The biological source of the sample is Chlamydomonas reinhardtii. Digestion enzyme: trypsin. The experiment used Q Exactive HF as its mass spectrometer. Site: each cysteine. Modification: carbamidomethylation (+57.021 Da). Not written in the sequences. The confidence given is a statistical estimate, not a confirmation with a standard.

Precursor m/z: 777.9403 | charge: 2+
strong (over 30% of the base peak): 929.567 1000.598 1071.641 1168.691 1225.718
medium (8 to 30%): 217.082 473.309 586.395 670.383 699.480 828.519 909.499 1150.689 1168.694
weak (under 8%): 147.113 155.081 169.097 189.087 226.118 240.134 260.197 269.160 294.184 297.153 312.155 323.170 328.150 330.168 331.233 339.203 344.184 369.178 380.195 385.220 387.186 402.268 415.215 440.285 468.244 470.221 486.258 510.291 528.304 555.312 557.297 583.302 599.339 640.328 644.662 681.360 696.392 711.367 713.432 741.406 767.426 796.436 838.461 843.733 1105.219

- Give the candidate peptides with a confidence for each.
  SELGPAATELLAAALK
Reliability: 0.99
Competing matches: none

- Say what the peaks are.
  147.11 y1, 155.08 internal GP, 169.10 internal PA, 189.09 a2, 217.08 b2, 226.12 internal GPA, 240.13 internal PAA, 260.20 y2, 297.15 internal GPAA, 312.16 b3-H2O, 330.17 b3, 331.23 y3, 339.20 internal LGPA, 344.18 internal TEL, 369.18 b4-H2O, 387.19 b4, 402.27 y4, 470.22 internal PAATE, 473.31 y5, 586.40 y6, 699.48 y7, 828.52 y8, 929.57 y9, 1000.60 y10, 1071.64 y11, 1150.69 y12-H2O, 1168.69 y12, 1225.72 y13